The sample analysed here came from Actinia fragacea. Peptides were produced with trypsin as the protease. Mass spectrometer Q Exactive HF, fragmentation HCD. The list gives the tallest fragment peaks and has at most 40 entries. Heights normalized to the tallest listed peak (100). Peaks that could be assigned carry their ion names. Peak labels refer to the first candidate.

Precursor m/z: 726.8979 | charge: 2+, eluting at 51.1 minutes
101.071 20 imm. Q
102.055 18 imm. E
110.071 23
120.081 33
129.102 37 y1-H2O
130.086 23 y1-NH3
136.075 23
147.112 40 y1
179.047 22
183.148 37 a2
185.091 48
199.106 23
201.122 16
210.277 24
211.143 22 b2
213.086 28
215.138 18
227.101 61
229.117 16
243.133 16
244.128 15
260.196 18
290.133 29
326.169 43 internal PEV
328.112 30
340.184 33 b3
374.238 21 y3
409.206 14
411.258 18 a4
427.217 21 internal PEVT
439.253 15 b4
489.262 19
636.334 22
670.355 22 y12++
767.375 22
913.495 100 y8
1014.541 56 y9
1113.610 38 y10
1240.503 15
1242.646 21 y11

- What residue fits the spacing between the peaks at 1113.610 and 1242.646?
  The step is 129.036; glutamate (E) has residue mass 129.043 and matches it.

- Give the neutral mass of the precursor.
  First m/z − 1.00728, then × 2: 1451.781 Da.

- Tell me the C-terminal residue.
  Lysine, symbol K.

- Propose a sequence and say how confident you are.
  LPEVTPEALEQVK
Est. probability: 99%

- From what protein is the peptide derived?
  Multifunctional protein ADE2-like (LOC116293642, A0A6P8HPG3, Actinia tenebrosa), residues 243 to 255.

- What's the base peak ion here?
  m/z 913.495 is labelled y8, which refers to the last 8 residues (PEALEQVK), charge 1+.

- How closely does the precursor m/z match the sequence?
  -4.1 ppm, based on a calculated m/z of 726.9009.

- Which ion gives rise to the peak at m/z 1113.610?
  You are looking at y10 at m/z 1113.610, which corresponds to the last 10 residues (VTPEALEQVK), charge 1+.